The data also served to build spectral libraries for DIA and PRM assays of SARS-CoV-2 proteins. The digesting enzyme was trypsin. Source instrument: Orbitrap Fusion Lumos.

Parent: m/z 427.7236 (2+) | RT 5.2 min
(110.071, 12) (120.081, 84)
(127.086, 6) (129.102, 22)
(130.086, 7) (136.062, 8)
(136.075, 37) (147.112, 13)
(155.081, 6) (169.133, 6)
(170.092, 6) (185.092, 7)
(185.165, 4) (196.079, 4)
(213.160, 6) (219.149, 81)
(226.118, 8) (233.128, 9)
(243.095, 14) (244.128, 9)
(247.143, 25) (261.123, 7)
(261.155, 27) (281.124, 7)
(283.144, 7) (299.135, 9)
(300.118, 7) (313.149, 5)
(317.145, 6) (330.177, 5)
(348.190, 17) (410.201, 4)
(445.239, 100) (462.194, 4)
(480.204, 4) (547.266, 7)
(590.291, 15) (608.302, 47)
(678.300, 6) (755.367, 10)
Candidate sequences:
* VFYPSNK (confidence 99%)
Calculated monoisotopic mass: 853.4334 Da
Precursor mass error: -0.9 ppm
Backbone bonds with an ion: 6 of 6
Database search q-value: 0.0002
Observed mass: 853.433 Da
Annotated peaks:
- 445.239: y4
- 120.081: imm. F
- 219.149: a2
- 608.302: y5
- 136.075: imm. Y
- 261.155: y2
- 247.143: b2
- 129.102: y1-H2O
- 348.190: y3
- 590.291: y5-H2O
- 147.112: y1
- 755.367: y6
- 299.135: internal PSN
- 244.128: y2-NH3
- 233.128: internal YP-CO
- 185.092: internal PS
- 261.123: internal YP
- 281.124: internal PSN-H2O
- 130.086: y1-NH3
- 330.177: y3-H2O
- 462.194: internal YPSN
- 410.201: b3